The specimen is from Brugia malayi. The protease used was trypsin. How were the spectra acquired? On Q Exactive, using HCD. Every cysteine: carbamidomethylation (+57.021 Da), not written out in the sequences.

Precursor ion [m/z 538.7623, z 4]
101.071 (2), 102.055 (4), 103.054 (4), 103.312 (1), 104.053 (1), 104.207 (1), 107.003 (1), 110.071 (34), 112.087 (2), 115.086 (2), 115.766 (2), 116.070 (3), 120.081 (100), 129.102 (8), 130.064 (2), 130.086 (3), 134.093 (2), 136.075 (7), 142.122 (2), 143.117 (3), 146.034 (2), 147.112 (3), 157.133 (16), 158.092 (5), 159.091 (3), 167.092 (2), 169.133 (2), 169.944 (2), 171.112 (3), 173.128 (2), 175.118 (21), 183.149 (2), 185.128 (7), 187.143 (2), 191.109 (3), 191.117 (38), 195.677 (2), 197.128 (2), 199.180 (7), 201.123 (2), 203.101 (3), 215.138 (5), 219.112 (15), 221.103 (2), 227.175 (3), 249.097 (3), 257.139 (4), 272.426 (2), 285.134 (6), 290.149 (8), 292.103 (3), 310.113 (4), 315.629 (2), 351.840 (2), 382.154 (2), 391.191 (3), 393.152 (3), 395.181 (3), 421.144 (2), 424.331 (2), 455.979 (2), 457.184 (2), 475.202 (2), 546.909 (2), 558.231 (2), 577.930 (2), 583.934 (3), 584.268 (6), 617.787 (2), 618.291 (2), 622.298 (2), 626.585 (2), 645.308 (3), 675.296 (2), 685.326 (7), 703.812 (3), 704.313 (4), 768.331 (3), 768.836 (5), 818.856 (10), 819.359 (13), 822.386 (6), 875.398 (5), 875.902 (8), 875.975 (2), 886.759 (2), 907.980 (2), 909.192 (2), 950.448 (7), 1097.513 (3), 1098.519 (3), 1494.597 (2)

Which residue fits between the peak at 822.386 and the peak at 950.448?
Gap 128.062: glutamine (Q), residue mass 128.059.

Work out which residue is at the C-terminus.
Residue: arginine (R).

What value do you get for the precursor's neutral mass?
With 1.00728 as the proton mass, (m/z − 1.00728) × 4 = 2151.020 Da.

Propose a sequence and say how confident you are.
AFALLTEGDHFQHFFTDR, probability 0.99

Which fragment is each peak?
175.118 [y1] | 391.191 [y3] | 685.326 [y5] | 822.386 [y6] | 950.448 [y7] | 1097.513 [y8] | 617.787 [y9²⁺] | 675.296 [y10²⁺] | 703.812 [y11²⁺] | 768.331 [y12²⁺] | 818.856 [y13²⁺] | 875.398 [y14²⁺] | 583.934 [y14³⁺] | 645.308 [y16³⁺] | 219.112 [b2] | 290.149 [b3] | 158.092 [y1-NH3] | 191.117 [a2] | 157.133 [int AL-CO] | 185.128 [int AL] | 187.143 [int LT-CO] | 197.128 [int LT-H2O] | 199.180 [int LL-CO] | 215.138 [int LT] | 227.175 [int LL] | 257.139 [int HF-CO] | 285.134 [int HF] | 310.113 [int GDH] | 457.184 [int GDHF] | 101.071 [imm. Q] | 102.055 [imm. E] | 110.071 [imm. H] | 112.087 [imm. R-NH3] | 120.081 [imm. F] | 584.268 [y14³⁺ isotope] | 618.291 [y9²⁺ isotope] | 704.313 [y11²⁺ isotope] | 768.836 [y12²⁺ isotope] | 819.359 [y13²⁺ isotope] | 875.902 [y14²⁺ isotope] | 1098.519 [y8 isotope]

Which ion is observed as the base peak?
Identity of m/z 120.081: imm. F - the immonium ion of phenylalanine.